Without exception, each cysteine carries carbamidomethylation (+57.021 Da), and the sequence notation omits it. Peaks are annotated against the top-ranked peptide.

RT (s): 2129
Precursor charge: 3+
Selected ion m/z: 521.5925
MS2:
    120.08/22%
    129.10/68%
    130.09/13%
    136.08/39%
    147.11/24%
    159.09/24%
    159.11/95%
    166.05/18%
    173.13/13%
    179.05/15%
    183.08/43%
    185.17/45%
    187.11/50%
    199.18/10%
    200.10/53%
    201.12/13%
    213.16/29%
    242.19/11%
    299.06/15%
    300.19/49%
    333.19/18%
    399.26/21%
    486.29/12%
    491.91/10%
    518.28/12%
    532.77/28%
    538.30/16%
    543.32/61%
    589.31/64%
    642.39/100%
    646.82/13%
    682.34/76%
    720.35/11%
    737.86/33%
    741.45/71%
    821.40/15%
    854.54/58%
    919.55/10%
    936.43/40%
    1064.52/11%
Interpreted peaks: y1 at 147.11 | y2 at 333.19 | y4 at 518.28 | y5 at 589.31 | y6 at 720.35 | y7 at 821.40 | y8 at 936.43 | y9 at 1064.52 | y9++ at 532.77 | y11++ at 646.82 | y12++ at 682.34 | b2 at 200.10 | y1-H2O at 129.10 | y1-NH3 at 130.09 | y13-NH3++ at 737.86 | b2-NH3 at 183.08 | imm(W) at 159.09
Ranked matches:
1. AQADIKDTMANAWK - confident
Precursor error: -0.1 ppm
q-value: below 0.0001
Measured neutral mass: 1561.756 Da
Apparently also in the isolation window: SVIVVGPELK (2+, m/z 520.82): b2 at 187.11 | b3 at 300.19 | b4 at 399.26 | y4 at 486.29 | y5 at 543.32 | y6 at 642.39 | y7 at 741.45 | y8 at 854.54

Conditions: The sample: organism: mouse cecal microbiota; treatment: 100% U-13C glucose labelling; medium: deoxygenated M9 medium with 0.3 g/L sodium thioglycolate; setting: anaerobic incubation. Digest: trypsin. Setup: Orbitrap Fusion Lumos, HCD.